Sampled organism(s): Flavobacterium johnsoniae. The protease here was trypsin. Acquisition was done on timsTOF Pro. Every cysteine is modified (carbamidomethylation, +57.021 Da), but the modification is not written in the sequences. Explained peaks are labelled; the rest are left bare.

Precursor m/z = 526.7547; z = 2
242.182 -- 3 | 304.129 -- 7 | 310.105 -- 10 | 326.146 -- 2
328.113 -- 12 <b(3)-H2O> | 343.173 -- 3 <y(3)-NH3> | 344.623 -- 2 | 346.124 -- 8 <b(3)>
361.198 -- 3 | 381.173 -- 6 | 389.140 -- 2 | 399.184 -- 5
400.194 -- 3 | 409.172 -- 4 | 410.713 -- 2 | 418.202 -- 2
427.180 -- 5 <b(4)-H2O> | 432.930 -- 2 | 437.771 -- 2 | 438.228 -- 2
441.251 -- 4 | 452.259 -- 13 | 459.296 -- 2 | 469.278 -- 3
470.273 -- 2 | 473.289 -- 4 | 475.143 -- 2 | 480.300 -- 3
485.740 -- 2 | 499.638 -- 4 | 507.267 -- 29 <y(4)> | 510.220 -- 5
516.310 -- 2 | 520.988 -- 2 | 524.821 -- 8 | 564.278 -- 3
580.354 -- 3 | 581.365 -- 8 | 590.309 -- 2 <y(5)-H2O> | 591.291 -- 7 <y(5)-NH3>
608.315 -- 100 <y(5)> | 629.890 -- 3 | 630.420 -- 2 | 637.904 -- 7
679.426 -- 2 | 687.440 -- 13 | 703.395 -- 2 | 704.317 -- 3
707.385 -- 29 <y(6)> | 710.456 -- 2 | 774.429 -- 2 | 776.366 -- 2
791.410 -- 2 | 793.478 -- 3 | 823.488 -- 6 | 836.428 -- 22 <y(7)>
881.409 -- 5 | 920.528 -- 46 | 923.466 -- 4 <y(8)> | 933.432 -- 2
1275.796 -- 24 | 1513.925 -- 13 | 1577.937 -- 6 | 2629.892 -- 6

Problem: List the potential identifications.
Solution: ESEVTFNAR
ID confidence: 0.99
Likely co-fragmented peptide: GM[Oxidation]VIIKPGSVKPHAK [z=3] - y(4) 452.259, y(5) 580.354, y(6) 679.426, y(9) 920.528